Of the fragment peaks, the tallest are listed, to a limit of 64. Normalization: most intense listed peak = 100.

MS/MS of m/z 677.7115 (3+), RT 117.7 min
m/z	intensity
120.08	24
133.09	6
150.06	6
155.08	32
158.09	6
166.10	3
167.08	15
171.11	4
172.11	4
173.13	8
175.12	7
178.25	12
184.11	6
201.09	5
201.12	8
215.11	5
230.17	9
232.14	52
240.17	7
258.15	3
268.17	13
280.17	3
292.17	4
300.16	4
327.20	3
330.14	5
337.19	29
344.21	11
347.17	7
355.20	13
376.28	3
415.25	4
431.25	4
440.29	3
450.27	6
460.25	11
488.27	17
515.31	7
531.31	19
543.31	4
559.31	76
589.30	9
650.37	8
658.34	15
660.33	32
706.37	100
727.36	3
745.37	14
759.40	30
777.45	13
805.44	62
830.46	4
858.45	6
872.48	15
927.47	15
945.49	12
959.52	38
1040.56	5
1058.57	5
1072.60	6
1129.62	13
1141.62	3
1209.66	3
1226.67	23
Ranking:
* [TMT6plex]-NSGAFVPGLSLVAEIDGR | 0.99
PTMs: a TMT 6/10/11-plex tag on the N-terminus
Chemical formula: C87[13C]4H148N23[15N]O28
Mass error: +6.3 ppm
Intensity explained: 76%
Cleavages seen: 17 of 17
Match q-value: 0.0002
Source protein: GCN5-related N-acetyltransferase (Dhaf_2458, B8FU72)
Protein positions: 41-58
Order taken from the database: none
Fragment ions: immonium F (120.08) | internal PG (155.08) | y1-NH3 (158.09) | internal GL (171.11) | internal LS-CO (173.13) | y1 (175.12) | internal AE (201.09) | internal LS (201.12) | y2-NH3 (215.11) | intact tag (230.17) | y2 (232.14) | internal GLS (258.15) | internal PGL (268.17) | internal VAE (300.16) | y3-NH3 (330.14) | b1 (344.21) | y3 (347.17) | internal PGLS (355.20) | b2 (431.25) | y4 (460.25) | b3 (488.27) | a4 (531.31) | b4 (559.31) | y5 (589.30) | y6 (660.33) | b5 (706.37) | y7 (759.40) | a6 (777.45) | b6 (805.44) | y8 (872.48) | b8 (959.52) | b9 (1072.60) | y11 (1129.62) | b10-H2O (1141.62) | y12 (1226.67)

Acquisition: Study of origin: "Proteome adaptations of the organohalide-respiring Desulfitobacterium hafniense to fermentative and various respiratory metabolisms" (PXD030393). The sample was taken from Desulfitobacterium hafniense DCB-2. The digest was prepared with trypsin. Acquired on Orbitrap Fusion Lumos with HCD.